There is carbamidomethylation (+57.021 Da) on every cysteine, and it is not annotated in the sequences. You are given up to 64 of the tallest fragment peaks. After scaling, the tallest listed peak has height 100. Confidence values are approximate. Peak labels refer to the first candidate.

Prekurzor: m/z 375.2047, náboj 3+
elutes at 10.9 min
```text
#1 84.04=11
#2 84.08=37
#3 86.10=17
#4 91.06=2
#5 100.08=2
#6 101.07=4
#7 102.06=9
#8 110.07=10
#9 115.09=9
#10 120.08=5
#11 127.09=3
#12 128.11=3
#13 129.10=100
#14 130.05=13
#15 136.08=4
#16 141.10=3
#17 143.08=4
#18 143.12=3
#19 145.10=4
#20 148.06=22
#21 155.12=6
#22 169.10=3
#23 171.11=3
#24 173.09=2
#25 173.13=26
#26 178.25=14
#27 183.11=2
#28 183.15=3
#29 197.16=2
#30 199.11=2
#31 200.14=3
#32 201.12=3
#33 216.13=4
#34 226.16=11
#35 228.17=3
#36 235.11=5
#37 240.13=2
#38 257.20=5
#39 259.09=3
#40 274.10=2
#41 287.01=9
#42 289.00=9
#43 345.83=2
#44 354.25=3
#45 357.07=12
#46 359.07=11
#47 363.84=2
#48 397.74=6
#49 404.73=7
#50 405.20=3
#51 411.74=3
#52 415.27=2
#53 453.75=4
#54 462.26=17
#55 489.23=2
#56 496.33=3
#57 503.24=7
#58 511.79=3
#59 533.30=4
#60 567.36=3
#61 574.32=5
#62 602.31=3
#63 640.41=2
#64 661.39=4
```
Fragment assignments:
148.06	y1
405.20	y3
533.30	y4
661.39	y5
404.73	y6^2+
201.12	b2
130.05	y1-H2O
259.09	y2-H2O
183.11	b2-H2O
173.13	a2
84.04	immonium E-H2O
84.08	immonium K-NH3
102.06	immonium E
120.08	immonium F
Suggested sequence: TVDFKKKEE
Estimated confidence: secure, 99%
Other contenders: nothing close
Mods: none
Monoisotopic mass: 1122.5921 Da
Precursor mass error: +0.2 ppm
Share of listed intensity explained: 30%
Bond coverage: 6 of 8
From protein: Nucleolar MIF4G domain-containing protein 1 (NOM1, Q5C9Z4)
Organism: Homo sapiens
Observed mass: 1122.592 Da
Order not fixed by the main ion series: T1-V2, K7-E8

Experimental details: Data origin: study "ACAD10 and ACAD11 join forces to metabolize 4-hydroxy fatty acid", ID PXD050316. Species: Homo sapiens. The study examines how ACAD10 and ACAD11 metabolize 4-hydroxy fatty acids and how ACAD10 is internally cleaved during maturation. This dataset contains proteomic analysis of HA-tagged ACAD10 pulled down from HepG2 cells, used to map the internal cleavage site of ACAD10 by searching with trypsin or GluC (semi-specific) digestion settings. Conditions of this sample: material: cell lysate affinity pull-down; extract: anti-HA pull-down. enzyme=Glu-C. The measurements used Orbitrap Fusion Lumos as the mass spectrometer and HCD for fragmentation.